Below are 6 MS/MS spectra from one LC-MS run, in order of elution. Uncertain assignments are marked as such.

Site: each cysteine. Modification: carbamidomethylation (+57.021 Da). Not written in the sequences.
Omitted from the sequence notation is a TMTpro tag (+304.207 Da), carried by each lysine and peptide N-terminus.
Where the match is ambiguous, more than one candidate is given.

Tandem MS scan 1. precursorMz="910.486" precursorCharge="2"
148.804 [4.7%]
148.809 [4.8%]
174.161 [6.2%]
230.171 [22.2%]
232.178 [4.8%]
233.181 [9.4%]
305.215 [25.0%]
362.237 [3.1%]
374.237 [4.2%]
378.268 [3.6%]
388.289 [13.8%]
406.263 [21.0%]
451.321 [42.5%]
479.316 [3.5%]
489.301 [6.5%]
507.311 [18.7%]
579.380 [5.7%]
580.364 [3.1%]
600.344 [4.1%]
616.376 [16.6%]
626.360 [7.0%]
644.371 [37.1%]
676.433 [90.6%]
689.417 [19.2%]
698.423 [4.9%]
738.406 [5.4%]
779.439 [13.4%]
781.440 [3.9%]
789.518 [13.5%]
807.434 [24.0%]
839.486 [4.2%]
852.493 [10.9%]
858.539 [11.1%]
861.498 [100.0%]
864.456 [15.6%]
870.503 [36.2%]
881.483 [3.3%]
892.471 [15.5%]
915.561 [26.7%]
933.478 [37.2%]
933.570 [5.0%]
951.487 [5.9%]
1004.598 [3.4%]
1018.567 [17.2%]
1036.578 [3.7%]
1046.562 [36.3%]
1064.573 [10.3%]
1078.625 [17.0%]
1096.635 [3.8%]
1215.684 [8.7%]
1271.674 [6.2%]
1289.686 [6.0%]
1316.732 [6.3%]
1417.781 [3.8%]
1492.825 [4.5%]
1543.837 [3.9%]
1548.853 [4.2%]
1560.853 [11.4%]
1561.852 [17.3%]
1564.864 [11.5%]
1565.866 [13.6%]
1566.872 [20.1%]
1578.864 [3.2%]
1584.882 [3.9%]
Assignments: 451.32: y1, 579.38: y2, 676.43: y3, 789.52: y4, 406.26: b1, 507.31: b2, 644.37: b3, 807.43: b4, 864.46: b5, 858.54: y5-H3PO4, 915.56: y6-H3PO4, 1078.63: y7-H3PO4, 1215.68: y8-H3PO4, 1316.73: y9-H3PO4, 489.30: b2-H2O, 626.36: b3-H2O, 933.48: b6-H3PO4, 1046.56: b7-H3PO4, 1271.67: b9-H3PO4, 378.27: a1, 479.32: a2, 616.38: a3, 779.44: a4, 861.50: prec-H3PO4^2+, 305.22: whole tag
Interpretation: TTHYGS(+79.97)LPQK (prob. 0.99)
Calculated mass: 1818.9526 Da; Neutral mass: 1818.957 Da; Order not shown by the fragments: none

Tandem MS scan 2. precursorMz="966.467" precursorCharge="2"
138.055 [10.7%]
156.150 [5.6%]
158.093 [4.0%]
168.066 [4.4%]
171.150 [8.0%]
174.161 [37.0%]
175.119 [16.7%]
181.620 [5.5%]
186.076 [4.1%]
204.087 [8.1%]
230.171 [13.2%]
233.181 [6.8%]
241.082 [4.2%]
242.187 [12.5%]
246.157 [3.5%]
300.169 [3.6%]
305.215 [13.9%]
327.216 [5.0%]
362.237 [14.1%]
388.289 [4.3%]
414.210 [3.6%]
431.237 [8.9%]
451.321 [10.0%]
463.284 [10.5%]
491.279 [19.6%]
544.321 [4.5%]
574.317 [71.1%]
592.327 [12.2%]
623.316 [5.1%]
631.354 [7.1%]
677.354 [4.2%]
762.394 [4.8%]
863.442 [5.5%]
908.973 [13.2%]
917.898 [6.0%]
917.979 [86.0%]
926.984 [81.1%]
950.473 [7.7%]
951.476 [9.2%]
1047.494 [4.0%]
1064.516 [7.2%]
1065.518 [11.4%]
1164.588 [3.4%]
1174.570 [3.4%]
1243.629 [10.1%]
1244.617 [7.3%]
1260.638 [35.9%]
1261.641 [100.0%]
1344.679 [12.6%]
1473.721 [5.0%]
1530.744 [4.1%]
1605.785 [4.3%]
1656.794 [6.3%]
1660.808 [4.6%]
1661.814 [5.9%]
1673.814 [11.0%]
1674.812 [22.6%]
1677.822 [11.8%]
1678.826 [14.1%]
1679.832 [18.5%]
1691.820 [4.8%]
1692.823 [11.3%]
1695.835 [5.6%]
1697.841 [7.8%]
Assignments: 175.12: y1, 246.16: y2, 431.24: y4, 544.32: y5, 631.35: y6, 762.39: y7, 863.44: y8, 950.47: y9, 1064.52: y10, 1260.64: y12, 362.24: b1, 491.28: b2, 158.09: y1-NH3, 414.21: y4-NH3, 1047.49: y10-NH3, 574.32: b3-H3PO4, 463.28: a2, 305.22: whole tag, 951.48: y9 isotope
Interpretation: GET(+79.97)PVNSTMSIGQAR (prob. 0.99)
Calculated mass: 1930.9144 Da; Neutral mass: 1930.919 Da; Order not shown by the fragments: P4-V5, G12-Q13

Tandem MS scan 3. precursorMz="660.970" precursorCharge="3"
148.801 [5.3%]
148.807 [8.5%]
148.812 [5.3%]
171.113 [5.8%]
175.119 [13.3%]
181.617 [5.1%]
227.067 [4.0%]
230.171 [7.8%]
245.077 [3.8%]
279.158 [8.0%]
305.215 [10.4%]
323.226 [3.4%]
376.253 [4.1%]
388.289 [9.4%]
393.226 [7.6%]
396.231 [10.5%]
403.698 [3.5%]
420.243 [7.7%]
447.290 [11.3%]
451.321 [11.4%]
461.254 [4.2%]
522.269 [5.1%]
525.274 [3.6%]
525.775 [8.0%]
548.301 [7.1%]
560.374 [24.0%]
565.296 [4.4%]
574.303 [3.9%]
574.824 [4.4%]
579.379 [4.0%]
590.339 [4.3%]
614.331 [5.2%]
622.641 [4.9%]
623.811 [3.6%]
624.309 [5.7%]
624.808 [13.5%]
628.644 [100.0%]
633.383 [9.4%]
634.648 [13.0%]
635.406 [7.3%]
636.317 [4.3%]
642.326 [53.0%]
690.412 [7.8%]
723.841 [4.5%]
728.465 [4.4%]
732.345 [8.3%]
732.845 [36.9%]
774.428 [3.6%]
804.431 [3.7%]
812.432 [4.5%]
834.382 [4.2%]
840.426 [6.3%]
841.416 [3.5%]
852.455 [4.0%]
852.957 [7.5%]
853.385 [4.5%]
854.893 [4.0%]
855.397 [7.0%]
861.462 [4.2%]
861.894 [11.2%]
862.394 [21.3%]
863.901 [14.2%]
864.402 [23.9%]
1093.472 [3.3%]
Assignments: 175.12: y1, 393.23: y3, 522.27: y4, 396.23: y6^2+, 525.27: y8^2+, 420.24: b1, 636.32: b3, 774.43: y6-NH3, 624.31: y10-H3PO4^2+, 732.35: y12-H3PO4^2+, 834.38: b5-H3PO4, 305.22: whole tag
Interpretation: DTDS(+79.97)EEEIREAFR (prob. 0.90)
Calculated mass: 1979.8798 Da; Neutral mass: 1979.888 Da; Order not shown by the fragments: T2-D3, S4-E5, I8-R9, A11-F12

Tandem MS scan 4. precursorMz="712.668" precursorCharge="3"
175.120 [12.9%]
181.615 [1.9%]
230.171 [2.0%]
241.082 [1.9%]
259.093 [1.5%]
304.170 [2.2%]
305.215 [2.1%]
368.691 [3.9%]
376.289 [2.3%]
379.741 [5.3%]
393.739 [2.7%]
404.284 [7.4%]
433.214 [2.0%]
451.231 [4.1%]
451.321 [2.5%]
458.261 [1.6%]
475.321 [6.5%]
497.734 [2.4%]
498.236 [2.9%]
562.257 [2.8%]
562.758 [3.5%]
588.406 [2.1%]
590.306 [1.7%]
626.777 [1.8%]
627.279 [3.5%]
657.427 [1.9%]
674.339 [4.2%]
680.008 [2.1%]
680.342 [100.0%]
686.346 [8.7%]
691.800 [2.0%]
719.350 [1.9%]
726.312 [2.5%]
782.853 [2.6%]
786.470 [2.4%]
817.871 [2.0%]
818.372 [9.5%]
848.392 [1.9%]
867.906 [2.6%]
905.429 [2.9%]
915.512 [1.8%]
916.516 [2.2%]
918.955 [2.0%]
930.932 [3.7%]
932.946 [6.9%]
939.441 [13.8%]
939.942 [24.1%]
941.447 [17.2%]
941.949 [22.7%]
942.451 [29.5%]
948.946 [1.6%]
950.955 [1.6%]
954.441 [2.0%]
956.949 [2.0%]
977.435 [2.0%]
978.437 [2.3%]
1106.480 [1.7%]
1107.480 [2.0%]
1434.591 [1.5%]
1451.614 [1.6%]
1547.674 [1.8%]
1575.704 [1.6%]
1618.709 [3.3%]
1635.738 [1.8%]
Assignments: 175.12: y1, 451.23: y3, 304.17: y4^2+, 368.69: y5^2+, 433.21: y6^2+, 497.73: y7^2+, 562.26: y8^2+, 626.78: y9^2+, 404.28: b1, 475.32: b2, 588.41: b3, 590.31: y4-NH3, 719.35: y5-NH3, 848.39: y6-NH3, 977.44: y7-NH3, 1106.48: y8-NH3, 817.87: y13-H3PO4^2+, 657.43: b4-H3PO4, 786.47: b5-H3PO4, 915.51: b6-H3PO4, 376.29: a1, 680.01: prec-H3PO4^3+, 305.22: whole tag, 498.24: y7^2+ isotope, 562.76: y8^2+ isotope, 978.44: y7-NH3 isotope, 1107.48: y8-NH3 isotope
Interpretation: VALS(+79.97)EEEEEERFER (prob. 0.99)
Calculated mass: 2134.9744 Da; Neutral mass: 2134.982 Da; Order not shown by the fragments: S4-E5, F12-E13

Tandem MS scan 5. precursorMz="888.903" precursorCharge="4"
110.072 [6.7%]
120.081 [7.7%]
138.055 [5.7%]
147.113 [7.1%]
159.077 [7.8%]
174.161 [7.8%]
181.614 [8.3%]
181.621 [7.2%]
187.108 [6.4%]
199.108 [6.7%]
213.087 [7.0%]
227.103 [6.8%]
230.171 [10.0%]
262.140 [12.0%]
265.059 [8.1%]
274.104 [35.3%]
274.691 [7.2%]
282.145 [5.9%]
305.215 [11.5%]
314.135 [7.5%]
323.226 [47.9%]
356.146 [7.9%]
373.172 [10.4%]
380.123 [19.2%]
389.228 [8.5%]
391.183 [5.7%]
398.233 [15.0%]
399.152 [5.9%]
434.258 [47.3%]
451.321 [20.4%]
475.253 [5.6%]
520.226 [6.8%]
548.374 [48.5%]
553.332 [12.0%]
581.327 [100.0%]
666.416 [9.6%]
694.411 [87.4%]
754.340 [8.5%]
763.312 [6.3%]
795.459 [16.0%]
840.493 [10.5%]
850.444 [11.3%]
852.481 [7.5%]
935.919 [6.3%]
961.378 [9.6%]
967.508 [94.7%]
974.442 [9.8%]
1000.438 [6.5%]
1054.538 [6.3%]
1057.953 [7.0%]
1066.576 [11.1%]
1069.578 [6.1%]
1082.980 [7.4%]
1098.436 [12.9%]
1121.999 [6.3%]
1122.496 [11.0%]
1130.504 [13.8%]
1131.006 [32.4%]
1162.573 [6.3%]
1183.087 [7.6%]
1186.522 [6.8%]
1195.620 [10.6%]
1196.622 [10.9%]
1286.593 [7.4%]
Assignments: 451.32: y1, 434.26: b1, 581.33: b2, 694.41: b3, 795.46: b4, 852.48: b5, 967.51: b6, 1066.58: b7, 1195.62: b8, 1130.50: y17-H3PO4^2+, 553.33: a2, 666.42: a3, 159.08: int. TG, 199.11: int. PT, 227.10: int. EP, 274.10: int. TGD, 314.14: int. PTD, 373.17: int. TGDV, 110.07: immonium H, 120.08: immonium F, 305.22: whole tag, 1131.01: y17-H3PO4^2+ isotope, 1196.62: b8 isotope
Interpretation: EFITGDVEPTDAES(+79.97)AWHSENEEEDK (prob. 0.40); alternatively EFITGDVEPTDAESAWHS(+79.97)ENEEEDK (prob. 0.30); alternatively EFITGDVEPT(+79.97)DAESAWHSENEEEDK (prob. 0.20)
The doubt is over which residue is modified.
Neutral mass: 3551.583 Da

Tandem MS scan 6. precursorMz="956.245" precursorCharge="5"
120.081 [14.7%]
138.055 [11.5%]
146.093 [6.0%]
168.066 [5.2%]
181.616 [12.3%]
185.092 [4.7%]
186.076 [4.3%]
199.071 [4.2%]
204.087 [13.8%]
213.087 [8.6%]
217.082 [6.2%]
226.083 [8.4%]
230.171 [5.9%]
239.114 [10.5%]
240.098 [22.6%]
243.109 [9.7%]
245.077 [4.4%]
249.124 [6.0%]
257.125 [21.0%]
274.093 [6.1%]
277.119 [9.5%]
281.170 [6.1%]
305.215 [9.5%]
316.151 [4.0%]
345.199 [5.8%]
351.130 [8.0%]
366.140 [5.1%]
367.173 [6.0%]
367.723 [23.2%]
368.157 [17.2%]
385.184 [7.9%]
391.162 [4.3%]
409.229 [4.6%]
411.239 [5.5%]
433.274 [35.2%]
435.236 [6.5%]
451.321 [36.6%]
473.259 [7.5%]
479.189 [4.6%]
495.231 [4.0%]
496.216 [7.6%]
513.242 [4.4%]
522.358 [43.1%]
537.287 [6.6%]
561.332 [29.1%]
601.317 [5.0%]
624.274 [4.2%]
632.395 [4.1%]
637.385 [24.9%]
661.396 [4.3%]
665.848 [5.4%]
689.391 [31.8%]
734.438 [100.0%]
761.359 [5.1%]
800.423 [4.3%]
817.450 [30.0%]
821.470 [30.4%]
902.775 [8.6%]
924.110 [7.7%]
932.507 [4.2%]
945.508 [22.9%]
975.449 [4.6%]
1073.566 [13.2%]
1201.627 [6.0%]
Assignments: 451.32: y1, 522.36: y2, 637.39: y3, 734.44: y4, 367.72: y4^2+, 821.47: y5, 411.24: y5^2+, 433.27: b1, 561.33: b2, 689.39: b3, 817.45: b4, 945.51: b5, 1073.57: b6, 1201.63: b7, 932.51: y6-NH3, 800.42: b4-NH3, 661.40: a3, 185.09: int. SP, 213.09: int. PD, 217.08: int. ED-CO, 243.11: int. NQ, 245.08: int. ED, 249.12: int. FE-CO, 257.13: int. QQ, 277.12: int. FE, 385.18: int. QQQ, 391.16: int. FEN, 513.24: int. QQQQ, 120.08: immonium F, 305.22: whole tag
Interpretation: QQQQQQQQQQQEQQHSSFEDELS(+79.97)EVFENQSPDAK (prob. 0.30); alternatively QQQQQQQQQQQEQQHS(+79.97)SFEDELSEVFENQSPDAK (prob. 0.30); alternatively QQQQQQQQQQQEQQHSS(+79.97)FEDELSEVFENQSPDAK (prob. 0.30)
The doubt is over which residue is modified.
Neutral mass: 4776.189 Da

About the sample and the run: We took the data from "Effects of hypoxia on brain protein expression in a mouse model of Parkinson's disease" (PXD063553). Derived from Mus musculus. The study tests whether chronic continuous hypoxia (11% oxygen) prevents neurodegeneration in a mouse Parkinson's disease model made by intrastriatal injection of alpha-synuclein preformed fibrils, with alpha-synuclein monomer as the control. Substantia nigra proteomes and phosphoproteomes from four groups (monomer or fibril injection, each under normoxia or hypoxia) were quantified by TMTpro multiplexing. The sample: strain: C57BL/6J; material: substantia nigra; extract: phosphopeptide enrichment (Fe-NTA); method: TMTpro multiplex, Orbitrap LC-MS/MS; mixed conditions: alpha-synuclein monomer or preformed fibril injection, normoxia (21% oxygen) or hypoxia (11% oxygen). Digestion protease: trypsin. Fragmentation mode: HCD.